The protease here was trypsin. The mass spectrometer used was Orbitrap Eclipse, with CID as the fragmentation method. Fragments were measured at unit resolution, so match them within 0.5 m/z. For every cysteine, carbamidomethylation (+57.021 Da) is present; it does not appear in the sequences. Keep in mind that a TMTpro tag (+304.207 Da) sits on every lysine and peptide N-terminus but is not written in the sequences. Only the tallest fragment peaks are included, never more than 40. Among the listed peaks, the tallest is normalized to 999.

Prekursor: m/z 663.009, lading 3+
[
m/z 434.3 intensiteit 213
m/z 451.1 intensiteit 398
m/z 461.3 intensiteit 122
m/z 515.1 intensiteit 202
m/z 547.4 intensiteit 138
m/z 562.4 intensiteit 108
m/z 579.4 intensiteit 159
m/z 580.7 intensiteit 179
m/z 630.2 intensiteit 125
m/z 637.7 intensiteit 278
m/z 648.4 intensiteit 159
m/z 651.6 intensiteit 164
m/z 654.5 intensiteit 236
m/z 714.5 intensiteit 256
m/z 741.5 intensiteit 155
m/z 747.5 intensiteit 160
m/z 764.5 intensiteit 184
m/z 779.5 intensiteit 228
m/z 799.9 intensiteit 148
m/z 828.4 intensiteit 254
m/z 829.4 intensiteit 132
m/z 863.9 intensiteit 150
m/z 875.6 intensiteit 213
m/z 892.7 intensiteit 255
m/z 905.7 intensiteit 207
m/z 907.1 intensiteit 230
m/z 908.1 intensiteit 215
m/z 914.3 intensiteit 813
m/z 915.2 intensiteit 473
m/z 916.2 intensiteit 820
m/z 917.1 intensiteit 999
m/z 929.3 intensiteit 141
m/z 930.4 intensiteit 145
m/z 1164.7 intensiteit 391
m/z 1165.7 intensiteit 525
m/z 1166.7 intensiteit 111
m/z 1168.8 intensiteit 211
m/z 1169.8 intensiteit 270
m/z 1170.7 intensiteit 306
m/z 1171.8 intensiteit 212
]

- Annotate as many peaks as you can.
  828.4,y9
451.1,b4++
515.1,b5++
637.7,b7++
799.9,b11++
863.9,b13++
907.1,b14++
461.3,y5 or b1
714.5,b9++ or y8
829.4,y9 iso1

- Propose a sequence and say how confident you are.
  {"RFYEQMNGPVAGASR": "99%"}

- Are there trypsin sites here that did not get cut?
  The enzyme failed to cut after R1, giving a count of 1.

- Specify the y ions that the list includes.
  y9.